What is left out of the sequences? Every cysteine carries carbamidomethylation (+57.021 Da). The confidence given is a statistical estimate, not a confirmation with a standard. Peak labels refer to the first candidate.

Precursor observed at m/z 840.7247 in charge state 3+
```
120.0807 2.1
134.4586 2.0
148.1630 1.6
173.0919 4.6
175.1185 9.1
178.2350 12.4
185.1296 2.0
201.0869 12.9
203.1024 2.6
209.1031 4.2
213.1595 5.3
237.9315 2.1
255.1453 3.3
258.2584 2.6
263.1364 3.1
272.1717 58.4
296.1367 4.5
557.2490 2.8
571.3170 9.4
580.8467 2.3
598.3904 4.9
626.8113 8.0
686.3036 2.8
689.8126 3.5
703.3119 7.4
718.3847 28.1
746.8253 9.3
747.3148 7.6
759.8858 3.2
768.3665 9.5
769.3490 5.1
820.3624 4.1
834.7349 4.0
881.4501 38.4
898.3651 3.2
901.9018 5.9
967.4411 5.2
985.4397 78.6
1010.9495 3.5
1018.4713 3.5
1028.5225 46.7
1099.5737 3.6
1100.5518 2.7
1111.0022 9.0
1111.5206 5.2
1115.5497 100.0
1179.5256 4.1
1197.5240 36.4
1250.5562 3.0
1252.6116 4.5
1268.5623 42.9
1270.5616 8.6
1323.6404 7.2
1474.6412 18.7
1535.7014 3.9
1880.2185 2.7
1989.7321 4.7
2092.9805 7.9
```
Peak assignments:
175.1185 y1+ +R
272.1717 y2+ +P
571.3170 y5+ +AVE
718.3847 y6+ +F
881.4501 y7+ +Y
1028.5225 y8+ +F
1115.5497 y9+ +S
1252.6116 y10+ +H
626.8113 y10++
1323.6404 y11+ +A
1535.7014 y13+ +PD
768.3665 y13++
1111.0022 y19++
201.0869 b2+ +EA
985.4397 b9+
1197.5240 b11+ +PD
1268.5623 b12+ +A
703.3119 b13++ +H
746.8253 b14++ +S
820.3624 b15++ +F
901.9018 b16++ +Y
1010.9495 b18++ +FA
255.1453 y2-NH3+
967.4411 b9-H2O+
1179.5256 b11-H2O+
1250.5562 b12-H2O+
1474.6412 b14-H2O+
173.0919 a2+
834.7349 p-H2O+++
209.1031 AH internal
296.1367 AHS internal
120.0807 imm(F)
Leading candidate: EAVEGMRPDPDAHSFYFAVEPR
Posterior probability: 0.99
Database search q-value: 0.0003; Protein match: Protein peste-like isoform X1 (LOC113497454, A0A7E5VWV3); Position in protein: 383-404; Neutral mass: 2519.152 Da

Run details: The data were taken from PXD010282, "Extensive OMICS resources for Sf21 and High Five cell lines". The study's record names Spodoptera frugiperda and Trichoplusia ni. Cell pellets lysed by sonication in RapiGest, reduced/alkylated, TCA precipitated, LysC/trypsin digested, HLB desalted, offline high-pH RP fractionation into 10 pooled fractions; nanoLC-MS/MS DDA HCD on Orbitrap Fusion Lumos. Conditions of this sample: strain: High Five; material: cells; extract: tryptic peptides, high pH reversed-phase prefractionated; method: MaxQuant Andromeda peak list, HCD FTMS. Digestion of the proteins employed trypsin. Fragment m/z values are singly charged equivalents where a charge could be assigned, and as recorded otherwise.